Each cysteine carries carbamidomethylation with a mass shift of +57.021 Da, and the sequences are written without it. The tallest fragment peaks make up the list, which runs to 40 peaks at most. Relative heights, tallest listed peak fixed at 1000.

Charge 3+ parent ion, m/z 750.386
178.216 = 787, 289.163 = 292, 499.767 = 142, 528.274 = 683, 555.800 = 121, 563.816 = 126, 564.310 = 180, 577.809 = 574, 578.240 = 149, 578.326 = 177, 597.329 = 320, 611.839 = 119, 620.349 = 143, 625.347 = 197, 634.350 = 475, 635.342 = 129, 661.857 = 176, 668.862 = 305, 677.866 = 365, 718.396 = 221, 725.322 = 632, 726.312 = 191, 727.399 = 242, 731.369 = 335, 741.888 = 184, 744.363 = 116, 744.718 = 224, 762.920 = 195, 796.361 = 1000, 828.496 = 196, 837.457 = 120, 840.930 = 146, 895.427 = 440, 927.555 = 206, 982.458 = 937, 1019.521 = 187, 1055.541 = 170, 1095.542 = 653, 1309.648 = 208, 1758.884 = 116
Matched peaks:
289.163,y2+
528.274,b8++
577.809,b9++
597.329,b5+
625.347,b10-H2O++
634.350,b10++
668.862,b11-H2O++
677.866,b11++
718.396,b12-H2O++
725.322,y6+
727.399,b12++
744.718,precursor-NH3+++
762.920,b13++
796.361,y7+
895.427,y8+
982.458,y9+
1055.541,b8+
1095.542,y10+
1309.648,y12+
Likeliest peptide: RFVGHTK(+114.04)DVLSVAFSSDNR
Conf.: firm, 99%
Close rivals: none in contention
Monoisotopic mass: 2248.1349 Da | Matched intensity: 67% | Cleavages seen: 9 of 18 | Measured neutral mass: 2248.136 Da | Order not fixed by the main ion series: R1-H5, T6-K7, F14-D17, N18-R19

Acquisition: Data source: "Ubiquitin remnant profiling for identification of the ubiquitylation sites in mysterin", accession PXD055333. The origin of the sample is Homo sapiens. Experimental condition: strain: HEK293T; material: cells; genotype: mysterin RZ finger mutant (H4509A) overexpression; extract: K-ε-GG ubiquitin remnant peptide enrichment. Proteolysis was carried out with trypsin. Setup: Orbitrap Fusion Lumos, HCD.